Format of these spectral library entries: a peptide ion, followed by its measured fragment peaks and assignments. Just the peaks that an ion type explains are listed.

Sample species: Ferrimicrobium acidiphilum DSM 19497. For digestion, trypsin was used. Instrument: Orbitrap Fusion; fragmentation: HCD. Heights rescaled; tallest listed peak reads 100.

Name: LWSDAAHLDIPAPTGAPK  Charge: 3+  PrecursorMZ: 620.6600
pk 159.092 17 (imm(W))
pk 226.154 5 (y2-18)
pk 244.166 13 (y2)
pk 272.176 18 (a2)
pk 300.170 22 (b2)
pk 369.711 9 (y8^2+)
pk 505.239 5 (b9^2+)
pk 570.327 24 (y6)
pk 608.838 11 (y12^2+)
pk 679.881 9 (y14^2+)
pk 737.394 5 (y15^2+)
pk 738.415 47 (y8)
pk 780.907 100 (y16^2+)
pk 873.949 32 (y17^2+)
pk 966.531 17 (y10)
pk 991.476 8 (b9-18)
pk 1009.475 18 (b9)
pk 1079.609 16 (y11)
pk 1122.570 10 (b10)
Estimated confidence: 0.99

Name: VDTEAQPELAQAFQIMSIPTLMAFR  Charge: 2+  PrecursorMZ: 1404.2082
pk 175.119 2 (y1)
pk 227.101 2 (internal PE)
pk 231.098 2 (internal TE)
pk 322.189 2 (y2)
pk 340.187 4 (internal PEL)
pk 393.225 6 (y3)
pk 411.225 3 (internal PELA)
pk 417.162 6 (internal DTEA)
pk 427.185 2 (b4-18)
pk 430.194 3 (internal TEAQ)
pk 445.193 4 (b4)
pk 498.217 2 (b5-18)
pk 516.230 5 (b5)
pk 524.265 8 (y4)
pk 539.285 7 (internal PELAQ)
pk 610.320 7 (internal PELAQA)
pk 626.280 5 (b6-18)
pk 644.290 10 (b6)
pk 721.364 2 (y6-17)
pk 738.392 4 (y6)
pk 818.428 2 (y7-17)
pk 835.452 100 (y7)
pk 870.384 3 (b8)
pk 948.532 9 (y8)
pk 983.467 6 (b9)
pk 1035.567 20 (y9)
pk 1054.508 6 (b10)
pk 1074.056 2 (y19-17^2+)
pk 1082.573 5 (y19^2+)
pk 1083.071 7 (y19^2+ 13C)
pk 1137.588 5 (y20-18^2+)
pk 1166.607 25 (y10)
pk 1182.557 3 (b11)
pk 1253.595 7 (b12)
pk 1279.688 15 (y11)
pk 1400.680 3 (b13)
pk 1407.750 15 (y12)
pk 1554.818 22 (y13)
pk 1625.851 20 (y14)
pk 1641.823 5 (b15)
pk 1753.910 18 (y15)
pk 1824.946 19 (y16)
pk 1938.015 5 (y17)
Estimated confidence: 0.99